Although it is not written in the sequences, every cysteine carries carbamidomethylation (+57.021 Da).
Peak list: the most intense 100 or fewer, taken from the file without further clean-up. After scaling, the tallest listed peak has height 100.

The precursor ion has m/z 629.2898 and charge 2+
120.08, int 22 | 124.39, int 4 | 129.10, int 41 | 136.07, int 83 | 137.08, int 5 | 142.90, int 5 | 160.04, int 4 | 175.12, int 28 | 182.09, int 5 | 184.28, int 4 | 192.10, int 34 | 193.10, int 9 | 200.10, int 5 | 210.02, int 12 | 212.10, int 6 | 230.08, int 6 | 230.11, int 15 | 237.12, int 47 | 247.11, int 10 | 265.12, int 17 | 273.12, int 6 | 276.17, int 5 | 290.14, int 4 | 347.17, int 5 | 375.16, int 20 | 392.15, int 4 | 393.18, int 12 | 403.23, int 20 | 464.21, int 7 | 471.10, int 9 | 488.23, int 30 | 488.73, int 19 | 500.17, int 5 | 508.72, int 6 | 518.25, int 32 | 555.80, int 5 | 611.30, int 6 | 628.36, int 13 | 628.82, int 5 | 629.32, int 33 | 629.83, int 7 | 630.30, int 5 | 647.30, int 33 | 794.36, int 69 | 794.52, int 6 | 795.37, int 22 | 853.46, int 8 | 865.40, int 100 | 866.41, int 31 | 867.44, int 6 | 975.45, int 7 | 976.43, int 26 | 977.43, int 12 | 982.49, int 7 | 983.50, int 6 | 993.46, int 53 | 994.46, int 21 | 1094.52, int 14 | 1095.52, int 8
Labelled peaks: 175.12 -> y1, 290.14 -> y2, 403.23 -> y3, 518.25 -> y4, 647.30 -> y5, 794.36 -> y6, 865.40 -> y7, 993.46 -> y8, 1094.52 -> y9, 265.12 -> b2, 393.18 -> b3, 464.21 -> b4, 273.12 -> y2-NH3, 975.45 -> y8-H2O, 976.43 -> y8-NH3, 488.23 -> y8-H2O++, 247.11 -> b2-H2O, 375.16 -> b3-H2O, 237.12 -> a2, 200.10 -> int QA, 212.10 -> int TQ-H2O, 230.11 -> int TQ, 120.08 -> imm F, 136.07 -> imm Y, 137.08 -> imm Y 13C, 488.73 -> y8-H2O++ 13C, 795.37 -> y6 13C, 866.41 -> y7 13C, 994.46 -> y8 13C, 1095.52 -> y9 13C
Candidate: YTQAFEDLDR, near certain
Mods: none | Molecular formula: C55H80N14O20 | Protein match: Protein NASP homolog 1 (nasp-1, Q17886) | Protein's organism: Caenorhabditis elegans | Residues the ladder does not order: none

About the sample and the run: Organism: Caenorhabditis elegans. Sample details: material: embryos; treatment: heat stress (26 °C); extract: GFP-Trap immunoprecipitation. Digestion protease: trypsin. Which instrument and fragmentation? Orbitrap Exploris 480 and HCD.